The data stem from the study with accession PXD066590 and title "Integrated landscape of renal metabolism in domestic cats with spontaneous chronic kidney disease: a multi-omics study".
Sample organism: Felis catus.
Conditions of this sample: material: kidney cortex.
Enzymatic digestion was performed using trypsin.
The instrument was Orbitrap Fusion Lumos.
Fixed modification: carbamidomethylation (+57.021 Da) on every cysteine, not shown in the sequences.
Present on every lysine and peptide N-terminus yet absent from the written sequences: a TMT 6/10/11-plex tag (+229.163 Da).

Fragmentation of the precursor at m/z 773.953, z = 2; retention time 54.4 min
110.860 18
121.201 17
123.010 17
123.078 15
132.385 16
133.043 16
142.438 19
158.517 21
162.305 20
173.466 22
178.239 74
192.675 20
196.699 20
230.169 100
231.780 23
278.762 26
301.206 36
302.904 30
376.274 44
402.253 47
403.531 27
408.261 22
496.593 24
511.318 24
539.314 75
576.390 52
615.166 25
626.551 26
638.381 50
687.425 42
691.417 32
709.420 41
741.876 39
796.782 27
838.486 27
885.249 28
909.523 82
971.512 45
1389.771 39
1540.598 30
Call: ATHVAFDSLK
Est. probability: 99%
Intensity explained: 48% | Bond coverage: 8 of 9 | Source protein: Phospholipid/glycerol acyltransferase domain-containing protein (AGPAT5, A0ABI7VVJ4) | Precursor neutral mass: 1545.891 Da | Order not fixed by the main ion series: S8-L9
Fragment assignments: y1 376.27; y3 576.39; y4 691.42; y5 838.49; y6 909.52; b1 301.21; b2 402.25; b3 539.31; b4 638.38; b5 709.42; b7 971.51; a3 511.32; whole tag 230.17